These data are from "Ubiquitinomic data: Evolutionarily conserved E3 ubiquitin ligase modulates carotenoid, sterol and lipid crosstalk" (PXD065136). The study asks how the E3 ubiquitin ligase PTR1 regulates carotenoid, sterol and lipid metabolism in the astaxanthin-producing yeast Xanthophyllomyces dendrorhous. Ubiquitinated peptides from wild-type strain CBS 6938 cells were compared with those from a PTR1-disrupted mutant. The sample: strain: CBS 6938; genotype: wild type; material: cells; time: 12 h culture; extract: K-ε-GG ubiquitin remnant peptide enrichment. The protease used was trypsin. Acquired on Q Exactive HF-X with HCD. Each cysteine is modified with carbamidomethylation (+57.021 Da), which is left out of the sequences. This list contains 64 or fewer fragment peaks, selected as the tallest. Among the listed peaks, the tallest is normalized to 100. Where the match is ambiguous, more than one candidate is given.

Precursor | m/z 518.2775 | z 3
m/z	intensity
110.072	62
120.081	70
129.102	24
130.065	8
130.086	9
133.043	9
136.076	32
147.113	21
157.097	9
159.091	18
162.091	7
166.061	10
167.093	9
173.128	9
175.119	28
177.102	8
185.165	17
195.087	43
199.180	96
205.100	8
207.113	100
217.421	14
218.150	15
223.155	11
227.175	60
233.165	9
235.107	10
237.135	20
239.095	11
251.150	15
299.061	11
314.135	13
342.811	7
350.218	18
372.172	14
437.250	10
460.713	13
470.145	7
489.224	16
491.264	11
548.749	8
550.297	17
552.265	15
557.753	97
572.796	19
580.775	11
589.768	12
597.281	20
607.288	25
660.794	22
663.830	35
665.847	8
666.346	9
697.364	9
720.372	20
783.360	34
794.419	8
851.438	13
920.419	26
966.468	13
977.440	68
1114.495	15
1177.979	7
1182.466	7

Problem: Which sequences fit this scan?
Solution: LLLVHGHWCYVR (prob. 99%)

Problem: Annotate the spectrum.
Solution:
* 110.072 = imm(H)
* 133.043 = imm(C(cam))
* 136.076 = imm(Y)
* 159.091 = imm(W)
* 167.093 = int HG-CO
* 175.119 = y1
* 195.087 = int HG
* 199.180 = a2
* 227.175 = b2
* 237.135 = int VH
* 350.218 = int LVH
* 437.250 = y3
* 460.713 = y6^2
* 489.224 = y7^2
* 557.753 = y8^2
* 597.281 = y4
* 607.288 = y9^2
* 663.830 = y10^2
* 720.372 = y11^2
* 783.360 = y5
* 920.419 = y6
* 977.440 = y7
* 1114.495 = y8

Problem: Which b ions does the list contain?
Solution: b2.